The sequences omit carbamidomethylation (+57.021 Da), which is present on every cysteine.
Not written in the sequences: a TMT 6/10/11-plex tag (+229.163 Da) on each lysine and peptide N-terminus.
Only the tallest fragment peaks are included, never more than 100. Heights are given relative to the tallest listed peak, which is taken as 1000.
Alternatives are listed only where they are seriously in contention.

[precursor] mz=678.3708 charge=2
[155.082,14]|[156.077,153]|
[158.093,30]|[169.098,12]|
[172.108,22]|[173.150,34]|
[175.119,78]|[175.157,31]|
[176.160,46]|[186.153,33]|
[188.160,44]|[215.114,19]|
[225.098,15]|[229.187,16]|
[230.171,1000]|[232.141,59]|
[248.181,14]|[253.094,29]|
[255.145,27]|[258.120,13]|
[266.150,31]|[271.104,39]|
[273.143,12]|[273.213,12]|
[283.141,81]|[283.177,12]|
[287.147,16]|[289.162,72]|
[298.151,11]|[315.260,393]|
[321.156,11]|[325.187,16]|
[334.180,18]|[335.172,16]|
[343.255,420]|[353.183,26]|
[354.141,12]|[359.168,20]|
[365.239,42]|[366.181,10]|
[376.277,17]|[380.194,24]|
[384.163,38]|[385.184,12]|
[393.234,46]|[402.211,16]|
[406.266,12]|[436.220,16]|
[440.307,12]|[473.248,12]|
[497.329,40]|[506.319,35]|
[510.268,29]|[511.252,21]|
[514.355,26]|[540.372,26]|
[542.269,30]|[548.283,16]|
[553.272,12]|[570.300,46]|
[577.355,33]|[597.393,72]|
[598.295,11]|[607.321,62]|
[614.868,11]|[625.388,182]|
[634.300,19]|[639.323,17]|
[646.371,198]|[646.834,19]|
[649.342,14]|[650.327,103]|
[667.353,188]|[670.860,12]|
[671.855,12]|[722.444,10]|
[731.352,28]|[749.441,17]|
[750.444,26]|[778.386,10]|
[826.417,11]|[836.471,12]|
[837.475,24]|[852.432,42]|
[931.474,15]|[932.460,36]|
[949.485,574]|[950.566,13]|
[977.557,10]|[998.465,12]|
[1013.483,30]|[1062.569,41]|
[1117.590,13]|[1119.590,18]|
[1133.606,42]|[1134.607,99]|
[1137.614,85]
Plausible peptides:
* LPGQPPASM(ox)GR [very high, 99%]
Mods: oxidation on M9
Intensity explained: 66%
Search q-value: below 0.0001
From protein: Rab GDP dissociation inhibitor beta (Gdi2, Q61598)
Peak annotations: 230.171 (cleaved tag) | 949.485 (y10-CH4SO+) | 343.255 (b1+) | 315.260 (a1+) | 646.371 (p-CH4SO++) | 667.353 (y7-CH4SO+) | 625.388 (b4+) | 283.141 (PGQ internal) | 175.119 (y1+) | 597.393 (a4+) | 232.141 (y2+) | 570.300 (y6-CH4SO+) | 852.432 (y9-CH4SO+) | 497.329 (b3+) | 266.150 (PPA internal) | 1013.483 (y10+) | 158.093 (y1-NH3+) | 731.352 (y7+) | 353.183 (PPAS internal) | 380.194 (PGQP internal) | 634.300 (y6+) | 215.114 (y2-NH3+) | 334.180 (y7-CH4SO++) | 548.283 (PGQPPA internal) | 402.211 (y4-CH4SO+) | 440.307 (b2+) | 473.248 (y5-CH4SO+) | 366.181 (y7++) | 722.444 (b5+) | 977.557 (b8+)

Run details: The sample derives from Mus musculus. Conditions of this sample: material: spinal cord, Triton X-100 insoluble fraction; extract: 0.5% Triton X-100 insoluble fraction. Digestion protease: trypsin. The measurements were made on Orbitrap Fusion Lumos.